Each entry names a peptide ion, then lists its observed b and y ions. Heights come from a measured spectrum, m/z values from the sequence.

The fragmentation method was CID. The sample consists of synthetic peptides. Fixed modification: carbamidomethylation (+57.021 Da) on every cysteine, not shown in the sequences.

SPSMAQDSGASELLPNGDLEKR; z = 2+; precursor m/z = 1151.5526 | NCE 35
474.202[2] [b5+];545.341[8] [y4+];602.260[3] [b6+];
642.351[2] [y11++];660.367[3] [y5+];685.867[2] [y12++];
717.389[13] [y6+];749.897[3] [y14++];831.432[2] [y7+];
850.926[3] [y16++];861.341[2] [b9+];914.955[3] [y17++];
928.485[100] [y8+];932.378[4] [b10+];950.474[6] [y18++];
1015.994[9] [y19++];1019.410[5] [b11+];1041.569[24] [y9+];
1059.510[25] [y20++];1064.497[7] [b21++];1261.536[11] [b13+];
1283.695[5] [y11+];1370.727[12] [y12+];1374.621[15] [b14+];
1441.765[5] [y13+];1471.673[2] [b15+];1498.786[10] [y14+];
1585.716[30] [b16+];1700.845[6] [y16+];1757.765[2] [b18+];
1899.941[6] [y18+]

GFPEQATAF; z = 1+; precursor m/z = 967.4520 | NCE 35
537.267[5] [y5+];559.251[8] [b5+];630.288[22] [b6+];
731.336[24] [b7+];763.362[75] [y7+];802.373[100] [b8+]

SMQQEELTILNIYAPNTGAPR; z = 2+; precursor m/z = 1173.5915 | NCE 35
400.230[1] [y4+];501.278[2] [y5+];604.240[1] [b5+];
615.321[1] [y6+];712.374[100] [y7+];733.282[2] [b6+];
783.411[66] [y8+];846.366[5] [b7+];946.474[63] [y9+];
947.414[26] [b8+];1000.526[1] [y18++];1059.558[15] [y10+];
1060.498[15] [b9+];1064.555[1] [y19++];1130.076[6] [y20++];
1286.685[53] [y12+];1287.625[28] [b11+];1399.769[10] [y13+];
1400.709[42] [b12+];1500.817[10] [y14+];1563.772[21] [b13+];
1613.901[4] [y15+];1634.809[40] [b14+];1742.944[2] [y16+];
1946.953[2] [b17+]